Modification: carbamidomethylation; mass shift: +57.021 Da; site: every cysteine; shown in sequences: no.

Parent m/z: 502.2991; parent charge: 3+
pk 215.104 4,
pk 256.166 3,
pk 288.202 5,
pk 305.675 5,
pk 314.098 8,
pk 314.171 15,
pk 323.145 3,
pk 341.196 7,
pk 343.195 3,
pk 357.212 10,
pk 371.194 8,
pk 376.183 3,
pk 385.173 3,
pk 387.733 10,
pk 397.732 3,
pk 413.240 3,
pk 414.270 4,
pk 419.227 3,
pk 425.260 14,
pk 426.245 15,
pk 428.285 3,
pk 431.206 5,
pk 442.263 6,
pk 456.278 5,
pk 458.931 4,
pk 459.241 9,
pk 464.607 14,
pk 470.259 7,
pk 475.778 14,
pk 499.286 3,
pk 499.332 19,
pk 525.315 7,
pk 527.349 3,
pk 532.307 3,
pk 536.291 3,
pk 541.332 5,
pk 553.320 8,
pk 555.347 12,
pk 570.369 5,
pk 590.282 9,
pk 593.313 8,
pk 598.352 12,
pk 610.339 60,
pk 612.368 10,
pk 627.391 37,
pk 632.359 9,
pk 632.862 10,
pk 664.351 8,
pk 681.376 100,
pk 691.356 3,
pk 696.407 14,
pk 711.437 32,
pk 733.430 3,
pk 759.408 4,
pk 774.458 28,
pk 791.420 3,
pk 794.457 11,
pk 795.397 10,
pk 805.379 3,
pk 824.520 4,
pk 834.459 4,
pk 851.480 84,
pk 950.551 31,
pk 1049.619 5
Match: IKDVVVGIAGQHIR (99%)
Modified residues: none
Explained intensity: 71%
Bond coverage: 12 of 13
Residues the ladder does not order: I13-R14
Marked peaks: y6 at 681.376, y8 at 851.480, y5 at 610.339, b7 at 711.437, y9 at 950.551, y8 2+ at 426.245, internal DVV at 314.171, y13 2+ at 696.407, y3 at 425.260, y13 3+ at 464.607, y9 2+ at 475.778, b5 at 555.347, y7 at 794.457, y12 2+ isotope at 632.862, b3 at 357.212, y12 2+ at 632.359, y5-NH3 at 593.313, y4 at 553.320, y6-NH3 at 664.351, y10 2+ at 525.315, internal KDVV at 442.263, y2 at 288.202, b4 at 456.278, y10 at 1049.619, y5 2+ at 305.675, internal DV at 215.104, y8-NH3 at 834.459, b8 at 824.520, a4 at 428.285, internal DVVV at 413.240, y7 2+ at 397.732, b11-NH3 2+ at 532.307, a5 at 527.349, y4-NH3 at 536.291, internal VVG at 256.166, internal KDV at 343.195, internal GQH at 323.145

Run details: In terms of species, the sample is from Flavobacterium sp. F52. Recorded for this sample: material: whole cells; medium: minimal A medium with glucose. The enzyme used for digestion was trypsin. Instrument | Orbitrap Fusion.